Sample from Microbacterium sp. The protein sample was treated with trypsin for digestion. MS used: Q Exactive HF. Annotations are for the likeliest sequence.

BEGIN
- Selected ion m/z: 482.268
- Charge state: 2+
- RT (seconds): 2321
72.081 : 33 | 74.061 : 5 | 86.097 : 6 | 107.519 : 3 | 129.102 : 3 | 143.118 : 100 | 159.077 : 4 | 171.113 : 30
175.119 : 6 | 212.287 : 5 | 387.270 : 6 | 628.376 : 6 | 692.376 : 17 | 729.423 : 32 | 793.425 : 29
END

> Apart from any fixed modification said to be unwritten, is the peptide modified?
Yes, list oxidation on M6.

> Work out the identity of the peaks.
immonium V at 72.081; immonium T at 74.061; immonium L/I at 86.097; a2 at 143.118; internal-TG at 159.077; b2 at 171.113; y1 at 175.119; y3 at 387.270; y6-CH4SO at 628.376; y6 at 692.376; y7-CH4SO at 729.423; y7 at 793.425

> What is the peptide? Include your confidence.
AVTGTM(+15.99)LVR [near certain]